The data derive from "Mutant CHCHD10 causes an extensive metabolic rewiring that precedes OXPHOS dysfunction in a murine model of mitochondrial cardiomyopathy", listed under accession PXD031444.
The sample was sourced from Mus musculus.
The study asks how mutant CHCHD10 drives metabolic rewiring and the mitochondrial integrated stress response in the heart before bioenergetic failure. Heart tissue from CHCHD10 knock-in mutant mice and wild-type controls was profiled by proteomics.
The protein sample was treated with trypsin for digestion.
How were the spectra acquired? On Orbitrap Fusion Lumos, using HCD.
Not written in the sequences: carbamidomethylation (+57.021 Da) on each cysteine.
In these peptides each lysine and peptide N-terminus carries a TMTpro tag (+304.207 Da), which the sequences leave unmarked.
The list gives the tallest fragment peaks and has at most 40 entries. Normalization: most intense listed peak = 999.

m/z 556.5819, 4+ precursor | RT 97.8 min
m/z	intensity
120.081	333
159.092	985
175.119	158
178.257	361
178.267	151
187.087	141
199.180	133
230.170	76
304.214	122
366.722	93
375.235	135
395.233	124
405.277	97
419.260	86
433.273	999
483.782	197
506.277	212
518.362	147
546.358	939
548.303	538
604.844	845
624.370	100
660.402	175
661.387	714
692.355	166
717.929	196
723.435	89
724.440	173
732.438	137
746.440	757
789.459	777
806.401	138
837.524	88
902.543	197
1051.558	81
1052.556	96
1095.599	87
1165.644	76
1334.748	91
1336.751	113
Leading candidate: QLWGLLIEETEKR
Estimated probability: 0.99
Molecular formula: C89[13C]14H169N21[15N]4O28; Explained intensity: 72%; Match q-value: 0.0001; Source protein: Spectrin beta chain, non-erythrocytic 1 (Sptbn1, Q62261); Location: 1572-1584; Measured neutral mass: 2222.298 Da
Marked peaks:
* 175.119 = y1
* 304.214 = y2^2
* 419.260 = y4^2
* 483.782 = y5^2
* 1095.599 = y6
* 548.303 = y6^2
* 604.844 = y7^2
* 661.387 = y8^2
* 717.929 = y9^2
* 746.440 = y10^2
* 433.273 = b1
* 546.358 = b2
* 732.438 = b3
* 789.459 = b4
* 902.543 = b5
* 405.277 = a1
* 518.362 = a2
* 159.092 = immonium W